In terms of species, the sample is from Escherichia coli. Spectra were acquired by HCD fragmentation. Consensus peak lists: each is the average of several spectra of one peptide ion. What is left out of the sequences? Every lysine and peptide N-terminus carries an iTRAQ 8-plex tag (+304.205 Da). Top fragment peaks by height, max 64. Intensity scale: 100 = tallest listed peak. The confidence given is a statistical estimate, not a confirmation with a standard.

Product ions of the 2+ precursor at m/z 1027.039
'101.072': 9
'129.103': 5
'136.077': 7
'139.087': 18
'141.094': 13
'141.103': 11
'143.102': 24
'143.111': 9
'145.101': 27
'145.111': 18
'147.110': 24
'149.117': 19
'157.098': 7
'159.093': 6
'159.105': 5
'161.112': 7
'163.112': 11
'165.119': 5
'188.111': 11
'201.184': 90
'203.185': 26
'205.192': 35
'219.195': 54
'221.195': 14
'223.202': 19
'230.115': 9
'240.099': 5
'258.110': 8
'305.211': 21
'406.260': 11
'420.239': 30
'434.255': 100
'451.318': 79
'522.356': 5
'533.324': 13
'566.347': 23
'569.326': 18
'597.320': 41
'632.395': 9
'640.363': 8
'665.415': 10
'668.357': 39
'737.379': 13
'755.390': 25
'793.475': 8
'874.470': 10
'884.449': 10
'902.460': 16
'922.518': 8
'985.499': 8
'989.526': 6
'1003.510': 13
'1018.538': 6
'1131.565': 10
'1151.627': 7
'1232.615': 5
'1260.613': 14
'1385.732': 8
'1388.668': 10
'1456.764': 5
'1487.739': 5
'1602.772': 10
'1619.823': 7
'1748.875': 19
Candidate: EYASFTQEQVDK
Reliability: 99%
Formula: C77[13C]14H141N21[15N]2O30; Calculated monoisotopic mass: 2052.0625 Da; Explained intensity: 52%; Bond coverage: 11 of 11; Protein match: Bifunctional aldehyde-alcohol dehydrogenase AdhE (adhE, P0A9Q7); Position in protein: 22-33; Organism: Escherichia coli; Order taken from the database: none
Peak annotations: 451.32 y1 +K | 566.35 y2 +D | 665.42 y3 +V | 793.48 y4 +Q | 922.52 y5 +E | 1151.63 y7 +TQ | 1385.73 y9 +SF | 1456.76 y10 +A | 1619.82 y11 +Y | 434.26 b1 +E | 597.32 b2 +Y | 668.36 b3 +A | 755.39 b4 +S | 902.46 b5 +F | 1003.51 b6 +T | 1131.57 b7 +Q | 1260.61 b8 +E | 1388.67 b9 +Q | 1487.74 b10 +V | 1602.77 b11 +D | 737.38 b4-H2O | 884.45 b5-H2O | 985.50 b6-H2O | 406.26 a1 | 569.33 a2 | 640.36 a3 | 874.47 a5 | 1232.62 a8 | 1018.54 prec-NH3 2+ | 230.12 int TQ | 240.10 int QE-H2O | 258.11 int QE | 101.07 immonium Q | 136.08 immonium Y | 305.21 whole tag